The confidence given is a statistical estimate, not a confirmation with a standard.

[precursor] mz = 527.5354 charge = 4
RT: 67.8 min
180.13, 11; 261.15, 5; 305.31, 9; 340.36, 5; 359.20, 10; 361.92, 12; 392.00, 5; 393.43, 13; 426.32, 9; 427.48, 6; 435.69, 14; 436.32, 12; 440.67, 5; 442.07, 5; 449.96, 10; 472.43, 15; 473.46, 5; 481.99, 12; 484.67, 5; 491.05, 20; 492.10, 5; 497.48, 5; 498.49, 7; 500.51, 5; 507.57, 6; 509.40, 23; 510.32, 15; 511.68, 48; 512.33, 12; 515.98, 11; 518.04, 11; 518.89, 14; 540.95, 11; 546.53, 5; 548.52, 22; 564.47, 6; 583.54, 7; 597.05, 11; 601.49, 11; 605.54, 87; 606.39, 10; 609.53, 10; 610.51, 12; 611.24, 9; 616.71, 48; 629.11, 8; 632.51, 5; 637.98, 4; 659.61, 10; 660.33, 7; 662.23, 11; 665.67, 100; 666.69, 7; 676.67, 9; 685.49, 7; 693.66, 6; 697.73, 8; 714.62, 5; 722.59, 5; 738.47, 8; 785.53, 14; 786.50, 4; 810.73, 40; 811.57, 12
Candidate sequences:
1. IM[+15.9949]VKPEAINDEEIHLLAR	99%
Chemical formula: C92H155N25O29S | Explained intensity: 57% | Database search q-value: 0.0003 | Protein match: Ribonuclease Y (rny, Q18BJ3) | Position in protein: 465-482 | Organism: Clostridioides difficile | Order not shown by the fragments: V3-K4, P5-E6, L16-R18
Matched peaks: y3++ 180.13, b2 261.15, y5++ 305.31, y3 359.20, y6++ 361.92, b7++ 393.43, y7++ 426.32, b8++ 449.96, y4 472.43, y4 isotope 473.46, y8++ 491.05, y14+++ 540.95, y9++ 548.52, b10++ 564.47, y10++ 605.54, y5 609.53, y16+++ 616.71, b11++ 629.11, y11++ 662.23, y17+++ 665.67, y12++ 697.73, y6 722.59, b7 785.53, b7 isotope 786.50, y14++ 810.73

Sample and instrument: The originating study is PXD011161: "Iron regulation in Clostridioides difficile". Organism of origin: Clostridioides difficile 050-P50-2011. Sample details: material: cells (cytoplasmic proteome); genotype: wild type; treatment: high iron; dose: 15 µM iron; time: exponential growth phase; medium: Clostridium difficile minimal medium (CDMM). Enzyme: trypsin. Mass spectrometer LTQ Orbitrap Elite, fragmentation CID. Fragment masses are of low resolution, good to about 0.5 m/z.